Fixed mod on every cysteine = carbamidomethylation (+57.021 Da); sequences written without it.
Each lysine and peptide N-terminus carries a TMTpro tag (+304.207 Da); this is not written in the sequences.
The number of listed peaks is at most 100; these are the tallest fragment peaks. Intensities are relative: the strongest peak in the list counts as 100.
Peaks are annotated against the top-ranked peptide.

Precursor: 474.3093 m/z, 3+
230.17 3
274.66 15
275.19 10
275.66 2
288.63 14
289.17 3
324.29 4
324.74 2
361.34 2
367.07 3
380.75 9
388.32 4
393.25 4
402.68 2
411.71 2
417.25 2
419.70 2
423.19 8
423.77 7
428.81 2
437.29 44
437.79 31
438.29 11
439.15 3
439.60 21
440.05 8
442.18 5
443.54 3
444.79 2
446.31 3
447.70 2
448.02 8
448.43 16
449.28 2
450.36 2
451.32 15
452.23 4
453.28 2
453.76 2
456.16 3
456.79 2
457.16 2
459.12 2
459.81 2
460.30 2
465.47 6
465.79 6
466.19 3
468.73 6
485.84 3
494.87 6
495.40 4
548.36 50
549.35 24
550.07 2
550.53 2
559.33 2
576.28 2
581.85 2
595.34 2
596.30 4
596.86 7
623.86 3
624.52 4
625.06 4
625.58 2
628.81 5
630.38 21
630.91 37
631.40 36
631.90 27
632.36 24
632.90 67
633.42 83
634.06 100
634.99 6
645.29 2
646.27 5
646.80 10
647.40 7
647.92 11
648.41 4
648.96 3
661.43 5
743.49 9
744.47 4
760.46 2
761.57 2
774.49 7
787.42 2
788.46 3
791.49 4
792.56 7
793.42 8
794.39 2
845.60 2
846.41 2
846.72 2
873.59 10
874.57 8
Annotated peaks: 274.66 y2(2+), 288.63 b2(2+), 380.75 b4(2+), 423.19 y5(2+), 437.29 b5(2+), 451.32 y1, 452.23 y1 iso1, 548.36 y2, 549.35 y2 iso1, 576.28 b2, 630.38 b3-NH3, 647.40 b3, 661.43 y3, 760.46 b4, 774.49 y4, 845.60 y5, 873.59 b5
Possible sequences:
- RDALLPK (secure)
PTMs: only the fixed ones
Monoisotopic mass: 1419.9059 Da
Intensity explained: 25%
Bond coverage: 5 of 6
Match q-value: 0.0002
Order not shown by the fragments: R1-D2

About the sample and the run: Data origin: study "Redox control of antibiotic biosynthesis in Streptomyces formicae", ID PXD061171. Sample organism: Streptomyces formicae. Sample details: material: whole-cell biomass; medium: SFM agar; time: 5 days growth. Proteolytic enzyme: trypsin. Instrument: Orbitrap Eclipse; fragmentation: CID. Fragments were measured at unit resolution, so match them within 0.5 m/z.